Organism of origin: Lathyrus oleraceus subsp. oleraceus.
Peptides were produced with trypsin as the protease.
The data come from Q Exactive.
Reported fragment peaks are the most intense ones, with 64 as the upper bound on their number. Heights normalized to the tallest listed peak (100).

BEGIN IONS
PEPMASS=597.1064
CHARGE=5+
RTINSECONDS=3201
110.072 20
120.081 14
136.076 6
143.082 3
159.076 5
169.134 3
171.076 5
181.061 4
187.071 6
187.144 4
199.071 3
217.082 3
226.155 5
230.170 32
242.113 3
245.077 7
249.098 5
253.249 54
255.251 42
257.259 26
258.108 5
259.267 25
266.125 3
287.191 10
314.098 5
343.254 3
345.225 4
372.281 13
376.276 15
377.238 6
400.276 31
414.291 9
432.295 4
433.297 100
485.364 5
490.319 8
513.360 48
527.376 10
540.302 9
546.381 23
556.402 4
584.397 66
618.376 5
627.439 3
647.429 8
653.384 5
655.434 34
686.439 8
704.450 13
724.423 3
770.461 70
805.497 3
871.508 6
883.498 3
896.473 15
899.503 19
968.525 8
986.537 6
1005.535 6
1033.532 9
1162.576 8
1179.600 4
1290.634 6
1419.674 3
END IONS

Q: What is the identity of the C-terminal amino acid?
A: K, lysine.

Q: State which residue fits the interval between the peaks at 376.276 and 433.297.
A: Gap: 57.021 | Match: glycine (G) | Residue mass: 57.021

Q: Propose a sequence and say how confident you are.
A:
- [+229.1629]-FYLAGN[+0.9840]HEQEFLQYQHQQGGK[+229.1629] 98%

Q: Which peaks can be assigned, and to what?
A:
- 433.297: y2+
- 230.170: intact tag
- 110.072: immonium H
- 376.276: y1+
- 896.473: b6+
- 120.081: immonium F
- 1033.532: b7+
- 540.302: b2+
- 490.319: y3+
- 1162.576: b8+
- 1290.634: b9+
- 136.076: immonium Y
- 1005.535: a7+
- 377.238: b1+
- 653.384: b3+
- 618.376: y4+
- 883.498: y6+
- 1419.674: b10+
- 724.423: b4+

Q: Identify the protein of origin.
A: Legumin A (LEGA, P02857, Pisum sativum), residues 181 to 201 (other genes whose proteins hold it: 2).